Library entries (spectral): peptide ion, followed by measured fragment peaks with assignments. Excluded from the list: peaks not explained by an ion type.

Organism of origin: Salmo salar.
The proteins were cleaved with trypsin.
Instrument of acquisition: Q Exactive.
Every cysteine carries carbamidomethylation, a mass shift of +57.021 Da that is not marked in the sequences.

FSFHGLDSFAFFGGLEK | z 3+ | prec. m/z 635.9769
228.134, 18.4 = GGL internal;
258.145, 34.7 = y2-H2O;
262.118, 15.5 = FGG internal;
276.156, 21.1 = y2;
357.174, 8.9 = GGLE internal;
375.201, 7.7 = FGGL internal;
423.199, 10.0 = HGLD internal;
446.261, 25.0 = y4;
491.240, 8.2 = a4;
503.283, 80.4 = y5;
519.236, 8.5 = b4;
576.253, 10.0 = b5;
650.352, 100.0 = y6;
797.419, 73.2 = y7;
804.367, 18.4 = b7;
868.455, 34.6 = y8;
873.394, 38.9 = b8-H2O;
891.397, 28.4 = b8;
1020.458, 22.7 = b9-H2O;
1038.457, 10.3 = b9;
1109.500, 31.4 = b10
Assignment confidence: almost certain, 99%

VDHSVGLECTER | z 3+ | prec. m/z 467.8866
158.092, 6.3 = y1-NH3;
171.113, 5.2 = GL internal;
175.119, 42.2 = y1;
225.099, 11.8 = HS internal;
253.093, 12.0 = DH internal;
286.152, 5.6 = y2-H2O;
304.162, 21.2 = y2;
334.150, 10.4 = b3-H2O;
352.161, 16.3 = b3;
381.186, 7.1 = HSVG internal;
387.197, 5.5 = y3-H2O;
405.209, 58.2 = y3;
411.199, 6.3 = a4;
421.183, 17.8 = b4-H2O;
439.194, 22.0 = b4;
548.216, 14.8 = y4-NH3;
565.240, 100.0 = y4;
577.274, 18.2 = b6-H2O;
595.283, 51.7 = b6;
676.272, 34.4 = y5-H2O;
690.356, 5.1 = b7-H2O;
694.284, 48.9 = y5;
708.368, 18.7 = b7;
807.368, 1.8 = y6
Assignment confidence: almost certain, 99%

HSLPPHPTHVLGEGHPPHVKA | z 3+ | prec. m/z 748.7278
207.087, 6.3 = b2-H2O;
218.149, 7.6 = y2;
225.097, 69.8 = b2;
235.118, 18.3 = PH internal;
320.170, 17.9 = b3-H2O;
332.171, 8.8 = PPH internal;
338.181, 20.2 = b3;
425.225, 6.2 = b8-H2O++;
431.239, 8.4 = PPHV internal;
454.273, 8.3 = y4;
551.326, 8.0 = y5;
552.289, 8.2 = b10++;
559.330, 18.9 = PPHVK internal;
648.381, 100.0 = y6;
651.333, 6.4 = b6-H2O;
669.345, 17.1 = b6;
766.390, 7.4 = b7;
842.462, 8.8 = y8;
856.947, 8.2 = y16++;
954.001, 26.6 = y18++;
954.506, 59.9 = y18++ 13C;
971.501, 8.0 = y9;
1028.522, 31.7 = y10;
1141.604, 31.3 = y11;
1240.679, 6.9 = y12
Assignment confidence: almost certain, 99%